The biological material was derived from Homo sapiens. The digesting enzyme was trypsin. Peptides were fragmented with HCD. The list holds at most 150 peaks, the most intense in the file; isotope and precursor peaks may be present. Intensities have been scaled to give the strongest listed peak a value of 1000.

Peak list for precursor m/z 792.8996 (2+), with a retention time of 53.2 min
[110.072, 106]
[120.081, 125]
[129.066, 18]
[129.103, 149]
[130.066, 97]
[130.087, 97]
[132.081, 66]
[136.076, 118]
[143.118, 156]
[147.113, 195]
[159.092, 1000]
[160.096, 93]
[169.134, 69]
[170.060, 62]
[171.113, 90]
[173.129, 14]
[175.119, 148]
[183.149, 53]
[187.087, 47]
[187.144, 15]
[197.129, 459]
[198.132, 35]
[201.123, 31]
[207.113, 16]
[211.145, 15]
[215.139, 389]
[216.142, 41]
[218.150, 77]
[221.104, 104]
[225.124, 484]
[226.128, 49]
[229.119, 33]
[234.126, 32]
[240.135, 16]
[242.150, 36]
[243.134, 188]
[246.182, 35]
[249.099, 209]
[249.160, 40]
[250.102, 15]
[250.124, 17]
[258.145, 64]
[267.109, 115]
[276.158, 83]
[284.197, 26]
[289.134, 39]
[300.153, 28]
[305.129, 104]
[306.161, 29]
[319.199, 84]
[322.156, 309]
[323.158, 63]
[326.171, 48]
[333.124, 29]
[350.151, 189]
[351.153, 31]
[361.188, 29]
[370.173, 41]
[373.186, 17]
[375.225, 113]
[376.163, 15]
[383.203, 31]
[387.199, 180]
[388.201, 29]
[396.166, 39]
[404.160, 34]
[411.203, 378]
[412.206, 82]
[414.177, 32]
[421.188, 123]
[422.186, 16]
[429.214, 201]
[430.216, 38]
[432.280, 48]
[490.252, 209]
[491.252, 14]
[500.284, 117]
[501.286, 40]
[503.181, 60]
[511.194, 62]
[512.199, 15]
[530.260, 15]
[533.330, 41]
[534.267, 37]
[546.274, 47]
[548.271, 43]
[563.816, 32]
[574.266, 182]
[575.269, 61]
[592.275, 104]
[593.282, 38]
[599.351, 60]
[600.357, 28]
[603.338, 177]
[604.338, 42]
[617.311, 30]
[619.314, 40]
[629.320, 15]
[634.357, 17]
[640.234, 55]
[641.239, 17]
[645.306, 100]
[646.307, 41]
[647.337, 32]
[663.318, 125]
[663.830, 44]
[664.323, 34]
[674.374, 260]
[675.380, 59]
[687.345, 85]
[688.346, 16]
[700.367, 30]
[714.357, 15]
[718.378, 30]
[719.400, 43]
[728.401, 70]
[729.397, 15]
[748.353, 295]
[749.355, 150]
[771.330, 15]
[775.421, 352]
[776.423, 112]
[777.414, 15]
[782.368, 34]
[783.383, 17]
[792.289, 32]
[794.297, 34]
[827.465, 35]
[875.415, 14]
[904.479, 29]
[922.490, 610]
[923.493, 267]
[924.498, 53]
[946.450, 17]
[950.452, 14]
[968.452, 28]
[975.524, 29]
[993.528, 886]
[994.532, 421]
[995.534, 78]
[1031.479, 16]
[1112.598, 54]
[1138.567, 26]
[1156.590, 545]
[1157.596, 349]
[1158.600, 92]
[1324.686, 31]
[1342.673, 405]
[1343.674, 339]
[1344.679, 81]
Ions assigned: 147.11 y1 +K; 276.16 y2 +E; 375.23 y3 +V; 490.25 y4 +D; 603.34 y5 +L; 674.37 y6 +A; 775.42 y7 +T; 922.49 y8 +F; 993.53 y9 +A; 1156.59 y10 +Y; 1342.67 y11 +W; 243.13 b2 +[+42.0106]-SI; 429.21 b3 +W; 592.28 b4 +Y; 663.32 b5 +A; 129.10 y1-H2O; 130.09 y1-NH3; 258.15 y2-H2O; 904.48 y8-H2O; 975.52 y9-H2O; 225.12 b2-H2O; 411.20 b3-H2O; 574.27 b4-H2O; 645.31 b5-H2O; 215.14 a2; 201.12 internal LD-CO; 229.12 internal LD; 322.16 internal WY-CO; 350.15 internal WY; 421.19 internal WYA; 120.08 imm. F; 136.08 imm. Y; 159.09 imm. W; 160.10 imm. W isotope; 216.14 a2 isotope; 226.13 b2-H2O isotope; 323.16 internal WY-CO isotope; 351.15 internal WY isotope; 412.21 b3-H2O isotope; 430.22 b3 isotope; 491.25 y4 isotope; 575.27 b4-H2O isotope; 593.28 b4 isotope; 604.34 y5 isotope; 646.31 b5-H2O isotope; 664.32 b5 isotope; 675.38 y6 isotope; 776.42 y7 isotope; 923.49 y8 isotope; 924.50 y8 2nd isotope; 994.53 y9 isotope; 995.53 y9 2nd isotope; 1157.60 y10 isotope; 1158.60 y10 2nd isotope; 1343.67 y11 isotope; 1344.68 y11 2nd isotope
First choice: [+42.0106]-SIWYAFTALDVEK
Certainty: 0.99
Not ruled out: nothing close
Modifications: acetylation on the N-terminus | Theoretical neutral mass: 1583.7872 Da | Matched intensity: 68% | Bond coverage: 11 of 12 | From protein: Differentially expressed in FDCP 6 homolog (DEF6, Q9H4E7) | Position in protein: 10-22 | Neutral mass: 1583.785 Da